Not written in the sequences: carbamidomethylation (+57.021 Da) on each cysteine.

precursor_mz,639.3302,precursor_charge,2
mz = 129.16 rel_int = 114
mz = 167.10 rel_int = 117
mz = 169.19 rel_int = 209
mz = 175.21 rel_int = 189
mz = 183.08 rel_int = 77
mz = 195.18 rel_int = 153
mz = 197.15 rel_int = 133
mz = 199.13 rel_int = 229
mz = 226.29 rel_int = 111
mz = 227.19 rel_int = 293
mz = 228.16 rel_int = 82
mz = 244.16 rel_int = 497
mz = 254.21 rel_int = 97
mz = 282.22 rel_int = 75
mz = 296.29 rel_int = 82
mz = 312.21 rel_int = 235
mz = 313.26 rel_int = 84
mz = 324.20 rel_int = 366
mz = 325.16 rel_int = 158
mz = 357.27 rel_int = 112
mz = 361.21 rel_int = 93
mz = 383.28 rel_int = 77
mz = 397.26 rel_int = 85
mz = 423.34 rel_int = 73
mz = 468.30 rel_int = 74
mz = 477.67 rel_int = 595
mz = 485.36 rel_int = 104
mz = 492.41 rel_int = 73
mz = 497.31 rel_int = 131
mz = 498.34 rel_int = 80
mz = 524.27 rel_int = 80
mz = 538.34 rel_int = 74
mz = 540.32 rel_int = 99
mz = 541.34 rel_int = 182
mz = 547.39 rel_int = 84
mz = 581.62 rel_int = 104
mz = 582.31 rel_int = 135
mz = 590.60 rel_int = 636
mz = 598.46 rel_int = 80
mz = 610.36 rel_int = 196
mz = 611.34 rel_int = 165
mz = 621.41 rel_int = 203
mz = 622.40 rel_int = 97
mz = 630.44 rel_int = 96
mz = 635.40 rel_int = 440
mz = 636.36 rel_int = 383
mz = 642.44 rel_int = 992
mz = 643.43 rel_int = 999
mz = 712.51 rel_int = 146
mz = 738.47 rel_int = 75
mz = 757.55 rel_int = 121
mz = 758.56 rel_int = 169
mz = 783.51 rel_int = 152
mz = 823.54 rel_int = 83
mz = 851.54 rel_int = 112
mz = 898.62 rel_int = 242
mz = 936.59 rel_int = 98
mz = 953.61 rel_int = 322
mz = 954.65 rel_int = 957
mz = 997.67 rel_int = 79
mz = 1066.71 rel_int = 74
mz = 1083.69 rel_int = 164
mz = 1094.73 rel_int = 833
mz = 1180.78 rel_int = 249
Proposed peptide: LS(ph)VDANLQIPK
Confidence: firm
PTMs: phosphorylation on S2
Calculated monoisotopic mass: 1276.6428 Da
Precursor mass error: +2.4 ppm
Matched intensity: 25%
Taxon: Homo sapiens
Precursor neutral mass: 1276.646 Da
Stretches of unproven order: L1-S2, P10-K11
Peak assignments:
mz = 129.16 rel_int = 114 id = y1-H2O
mz = 167.10 rel_int = 117 id = ?
mz = 169.19 rel_int = 209 id = ?
mz = 175.21 rel_int = 189 id = ?
mz = 183.08 rel_int = 77 id = b2-H3PO4
mz = 195.18 rel_int = 153 id = ?
mz = 197.15 rel_int = 133 id = ?
mz = 199.13 rel_int = 229 id = ?
mz = 226.29 rel_int = 111 id = y2-H2O
mz = 227.19 rel_int = 293 id = y2-NH3
mz = 228.16 rel_int = 82 id = ?
mz = 244.16 rel_int = 497 id = y2
mz = 254.21 rel_int = 97 id = ?
mz = 282.22 rel_int = 75 id = b3-H3PO4
mz = 296.29 rel_int = 82 id = ?
mz = 312.21 rel_int = 235 id = ?
mz = 313.26 rel_int = 84 id = ?
mz = 324.20 rel_int = 366 id = ?
mz = 325.16 rel_int = 158 id = ?
mz = 357.27 rel_int = 112 id = y3
mz = 361.21 rel_int = 93 id = ?
mz = 383.28 rel_int = 77 id = ?
mz = 397.26 rel_int = 85 id = b4-H3PO4
mz = 423.34 rel_int = 73 id = ?
mz = 468.30 rel_int = 74 id = ?
mz = 477.67 rel_int = 595 id = ?
mz = 485.36 rel_int = 104 id = y4
mz = 492.41 rel_int = 73 id = ?
mz = 497.31 rel_int = 131 id = ?
mz = 498.34 rel_int = 80 id = ?
mz = 524.27 rel_int = 80 id = ?
mz = 538.34 rel_int = 74 id = a5
mz = 540.32 rel_int = 99 id = ?
mz = 541.34 rel_int = 182 id = ?
mz = 547.39 rel_int = 84 id = ?
mz = 581.62 rel_int = 104 id = ?
mz = 582.31 rel_int = 135 id = b6-H3PO4
mz = 590.60 rel_int = 636 id = p-H3PO4 2+
mz = 598.46 rel_int = 80 id = y5
mz = 610.36 rel_int = 196 id = ?
mz = 611.34 rel_int = 165 id = ?
mz = 621.41 rel_int = 203 id = ?
mz = 622.40 rel_int = 97 id = ?
mz = 630.44 rel_int = 96 id = p-H2O 2+
mz = 635.40 rel_int = 440 id = ?
mz = 636.36 rel_int = 383 id = ?
mz = 642.44 rel_int = 992 id = ?
mz = 643.43 rel_int = 999 id = ?
mz = 712.51 rel_int = 146 id = y6
mz = 738.47 rel_int = 75 id = ?
mz = 757.55 rel_int = 121 id = ?
mz = 758.56 rel_int = 169 id = ?
mz = 783.51 rel_int = 152 id = y7
mz = 823.54 rel_int = 83 id = b8-H3PO4
mz = 851.54 rel_int = 112 id = ?
mz = 898.62 rel_int = 242 id = y8
mz = 936.59 rel_int = 98 id = b9-H3PO4
mz = 953.61 rel_int = 322 id = ?
mz = 954.65 rel_int = 957 id = ?
mz = 997.67 rel_int = 79 id = y9
mz = 1066.71 rel_int = 74 id = y10-H3PO4
mz = 1083.69 rel_int = 164 id = ?
mz = 1094.73 rel_int = 833 id = ?
mz = 1180.78 rel_int = 249 id = ?

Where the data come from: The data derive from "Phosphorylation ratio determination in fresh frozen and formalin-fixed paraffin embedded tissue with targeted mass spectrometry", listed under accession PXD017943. The sample material stems from Homo sapiens. Recorded for this sample: material: formalin-fixed paraffin-embedded brain tissue; clinical group: glioblastoma multiforme. Acquisition was done on Orbitrap Fusion Lumos. Expect fragment mass errors of up to 0.5 m/z.